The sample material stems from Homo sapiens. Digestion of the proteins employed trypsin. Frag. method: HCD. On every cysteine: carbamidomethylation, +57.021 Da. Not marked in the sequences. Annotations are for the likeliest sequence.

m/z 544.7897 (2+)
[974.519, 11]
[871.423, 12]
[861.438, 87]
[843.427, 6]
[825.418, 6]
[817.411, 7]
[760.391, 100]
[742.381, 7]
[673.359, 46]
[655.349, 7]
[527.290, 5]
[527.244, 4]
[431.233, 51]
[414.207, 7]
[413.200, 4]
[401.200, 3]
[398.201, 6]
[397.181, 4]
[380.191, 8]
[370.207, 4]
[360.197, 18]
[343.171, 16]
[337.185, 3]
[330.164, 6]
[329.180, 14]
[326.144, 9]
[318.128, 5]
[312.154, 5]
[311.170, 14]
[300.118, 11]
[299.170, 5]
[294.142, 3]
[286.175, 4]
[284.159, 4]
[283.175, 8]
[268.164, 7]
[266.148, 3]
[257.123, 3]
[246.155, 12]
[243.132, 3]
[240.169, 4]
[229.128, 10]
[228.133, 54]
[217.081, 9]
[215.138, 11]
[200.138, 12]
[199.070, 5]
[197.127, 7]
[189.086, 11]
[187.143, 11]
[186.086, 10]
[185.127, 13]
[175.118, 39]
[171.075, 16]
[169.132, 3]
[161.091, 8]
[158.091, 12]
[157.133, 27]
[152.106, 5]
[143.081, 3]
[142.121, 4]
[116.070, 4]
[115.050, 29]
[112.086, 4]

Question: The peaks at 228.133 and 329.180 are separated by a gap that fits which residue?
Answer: A gap of 101.047 fits threonine (T), residue mass 101.048.

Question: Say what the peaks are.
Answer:
112.086  imm. R-NH3
115.050  b1
157.133  int. LA-CO
158.091  y1-NH3
161.091  int. TS-CO
171.075  int. TS-H2O
175.118  y1
185.127  int. LA
186.086  int. AN
187.143  int. LT-CO
189.086  int. TS
197.127  int. LT-H2O
199.070  int. SE-H2O
200.138  a2
215.138  int. LT
217.081  int. SE
228.133  b2
229.128  y2-NH3
243.132  int. EL
246.155  y2
257.123  int. ANA
299.170  int. LAN
300.118  int. TSE-H2O
311.170  b3-H2O
312.154  int. SEL-H2O
318.128  int. TSE
329.180  b3
330.164  int. SEL
337.185  y6^2+
343.171  y3-NH3
360.197  y3
370.207  int. LANA
398.201  b4-H2O
401.200  int. SELA
414.207  y4-NH3
431.233  y4
527.244  b5-H2O
527.290  y5-NH3
655.349  y6-H2O
673.359  y6
742.381  y7-H2O
760.391  y7
861.438  y8
974.519  y9

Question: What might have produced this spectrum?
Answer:
  [Carbamyl]-ALTSELANAR - 0.99

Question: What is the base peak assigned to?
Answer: The m/z 760.391 peak is y7, meaning the last 7 residues (SELANAR), charge 1+.

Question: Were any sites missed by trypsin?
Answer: No.